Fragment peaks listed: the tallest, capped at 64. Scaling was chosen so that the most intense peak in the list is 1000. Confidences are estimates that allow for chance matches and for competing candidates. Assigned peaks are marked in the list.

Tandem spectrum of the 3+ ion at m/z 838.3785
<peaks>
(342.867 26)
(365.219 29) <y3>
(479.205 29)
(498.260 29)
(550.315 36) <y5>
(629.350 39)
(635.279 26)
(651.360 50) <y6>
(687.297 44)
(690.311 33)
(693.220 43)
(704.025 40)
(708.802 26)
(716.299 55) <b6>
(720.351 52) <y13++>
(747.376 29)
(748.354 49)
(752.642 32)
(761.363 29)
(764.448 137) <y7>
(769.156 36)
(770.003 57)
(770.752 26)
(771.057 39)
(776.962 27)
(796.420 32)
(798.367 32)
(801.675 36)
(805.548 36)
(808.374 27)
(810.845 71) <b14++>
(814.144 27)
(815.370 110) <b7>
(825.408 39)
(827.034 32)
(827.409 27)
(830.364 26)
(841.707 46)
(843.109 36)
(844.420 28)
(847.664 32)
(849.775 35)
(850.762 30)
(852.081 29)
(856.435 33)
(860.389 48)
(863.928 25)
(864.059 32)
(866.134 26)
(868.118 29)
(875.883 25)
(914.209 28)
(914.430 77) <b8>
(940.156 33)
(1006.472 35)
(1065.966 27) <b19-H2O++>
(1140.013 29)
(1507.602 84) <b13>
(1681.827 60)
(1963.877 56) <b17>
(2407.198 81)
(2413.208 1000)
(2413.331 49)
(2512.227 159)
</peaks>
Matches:
1. ARDEDEVVC[+57.0215]SGC[+57.0215]ELELTGQAFK | 90%
PTMs: carbamidomethylation on C9 and carbamidomethylation on C12
Molecular formula: C103H165N29O40S2
Calculated monoisotopic mass: 2512.1210 Da
Precursor error: -2.9 ppm
Bonds covered: 10 of 21

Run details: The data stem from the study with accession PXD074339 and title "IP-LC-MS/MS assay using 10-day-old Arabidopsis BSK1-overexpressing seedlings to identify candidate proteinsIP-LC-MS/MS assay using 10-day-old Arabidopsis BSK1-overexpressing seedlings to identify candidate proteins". Organism of origin: Arabidopsis thaliana. Conditions of this sample: material: seedlings; time: 10 days; extract: anti-GFP immunoprecipitation. Digestion protease: trypsin. Tandem mass spectra were obtained on timsTOF Pro by means of CID fragmentation.